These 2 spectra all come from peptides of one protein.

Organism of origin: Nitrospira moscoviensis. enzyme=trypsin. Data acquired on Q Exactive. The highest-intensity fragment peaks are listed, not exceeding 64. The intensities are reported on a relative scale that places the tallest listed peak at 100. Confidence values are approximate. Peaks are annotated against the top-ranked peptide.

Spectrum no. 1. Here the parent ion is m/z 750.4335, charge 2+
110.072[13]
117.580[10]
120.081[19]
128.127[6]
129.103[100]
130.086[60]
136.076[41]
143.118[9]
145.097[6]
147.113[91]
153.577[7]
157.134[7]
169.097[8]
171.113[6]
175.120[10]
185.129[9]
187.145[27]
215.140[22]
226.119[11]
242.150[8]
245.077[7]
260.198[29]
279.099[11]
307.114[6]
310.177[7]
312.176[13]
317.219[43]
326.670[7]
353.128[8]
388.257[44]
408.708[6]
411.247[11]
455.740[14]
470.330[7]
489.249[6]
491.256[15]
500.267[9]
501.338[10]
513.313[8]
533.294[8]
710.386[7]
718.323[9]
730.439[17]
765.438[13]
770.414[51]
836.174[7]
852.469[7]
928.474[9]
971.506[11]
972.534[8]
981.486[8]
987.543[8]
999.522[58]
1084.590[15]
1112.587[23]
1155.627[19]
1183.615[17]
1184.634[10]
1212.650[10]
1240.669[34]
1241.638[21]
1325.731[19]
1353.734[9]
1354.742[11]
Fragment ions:
mz,ion
147.11,y1
260.20,y2
317.22,y3
388.26,y4
501.34,y5
730.44,y8
987.54,y11
215.14,b2
513.31,b5
770.41,b8
928.47,b10
999.52,b11
500.27,b11^2
1112.59,b12
1240.67,b14
1353.73,b15
129.10,y1-H2O
130.09,y1-NH3
455.74,b10-H2O^2
491.26,b11-H2O^2
187.15,a2
143.12,int(GL-CO)
157.13,int(LA-CO)
171.11,int(GL)
185.13,int(LA)
242.15,int(LAG)
1354.74,b15 isotope
ID: TLAARAADGTALAGLK (prob. 99%)

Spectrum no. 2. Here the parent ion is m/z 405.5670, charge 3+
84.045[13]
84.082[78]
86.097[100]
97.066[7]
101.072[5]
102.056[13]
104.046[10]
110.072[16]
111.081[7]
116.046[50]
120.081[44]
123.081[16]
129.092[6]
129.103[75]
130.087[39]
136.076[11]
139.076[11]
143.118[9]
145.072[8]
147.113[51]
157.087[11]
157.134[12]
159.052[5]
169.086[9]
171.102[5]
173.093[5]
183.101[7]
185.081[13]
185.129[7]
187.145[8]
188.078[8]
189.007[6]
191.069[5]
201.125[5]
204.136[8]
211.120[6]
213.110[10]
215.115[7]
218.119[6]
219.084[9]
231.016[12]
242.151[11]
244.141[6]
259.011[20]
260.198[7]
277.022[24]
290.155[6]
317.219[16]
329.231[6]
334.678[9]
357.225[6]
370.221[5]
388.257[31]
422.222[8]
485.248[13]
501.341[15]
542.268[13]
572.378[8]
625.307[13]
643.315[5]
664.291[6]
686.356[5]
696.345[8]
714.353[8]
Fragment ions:
mz,ion
147.11,y1
260.20,y2
317.22,y3
388.26,y4
501.34,y5
572.38,y6
370.22,b4
485.25,b5
542.27,b6
643.32,b7
714.35,b8
129.10,y1-H2O
130.09,y1-NH3
211.12,b2-NH3
625.31,b7-H2O
696.35,b8-H2O
686.36,a8
242.15,int(LAG)
84.08,K-NH3 immonium
86.10,L/I immonium
ID: ARAADGTALAGLK (prob. 99%)

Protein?
Multifunctional fusion protein (rplJL, A0A0K2G9H7).

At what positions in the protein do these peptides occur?
TLAARAADGTALAGLK (56-71), ARAADGTALAGLK (59-71).

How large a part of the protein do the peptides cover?
16 of its 312 residues (5%).